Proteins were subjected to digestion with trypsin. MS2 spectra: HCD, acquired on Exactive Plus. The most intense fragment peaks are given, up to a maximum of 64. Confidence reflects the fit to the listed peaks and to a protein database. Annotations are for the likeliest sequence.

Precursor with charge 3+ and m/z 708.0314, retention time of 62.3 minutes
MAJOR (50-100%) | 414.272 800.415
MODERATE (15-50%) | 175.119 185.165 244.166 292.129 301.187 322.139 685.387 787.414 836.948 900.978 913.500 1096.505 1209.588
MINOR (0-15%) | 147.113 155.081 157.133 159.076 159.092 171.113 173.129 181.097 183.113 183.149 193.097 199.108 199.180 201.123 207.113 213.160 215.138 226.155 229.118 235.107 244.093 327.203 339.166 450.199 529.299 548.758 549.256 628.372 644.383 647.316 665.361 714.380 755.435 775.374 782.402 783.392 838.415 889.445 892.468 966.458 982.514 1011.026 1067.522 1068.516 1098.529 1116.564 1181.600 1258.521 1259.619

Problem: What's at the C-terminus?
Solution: Lysine (K)

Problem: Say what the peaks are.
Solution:
ion	m/z
y8	800.415
y4	414.272
b9	1096.505
y3	301.187
y9	913.500
y7	685.387
y15^2	836.948
b10	1209.588
y2	244.166
y14^2	787.414
y16^2	900.978
internal-YQ	292.129
b3	322.139
y5	529.299
y16-NH3^2	892.468
b2	159.076
internal-LD-CO	201.123
a9	1068.516
y1	147.113
y17^2	982.514
b9^2+i	549.256
b9^2	548.758
b4	450.199
y2-H2O	226.155
a10	1181.600
y8-NH3	783.392
y8-H2O	782.402
y18^2	1011.026
internal-LD	229.118
y6	628.372
internal-GP	155.081
internal-LG	171.113

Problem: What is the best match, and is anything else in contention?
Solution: TGYQVFRDELLDGVDLGPK
Reliability: almost certain

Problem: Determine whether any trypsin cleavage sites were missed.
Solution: 1; cleavage was missed after R7.

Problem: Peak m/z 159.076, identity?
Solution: Identity of m/z 159.076: b2 - the first 2 residues (TG), charge 1+.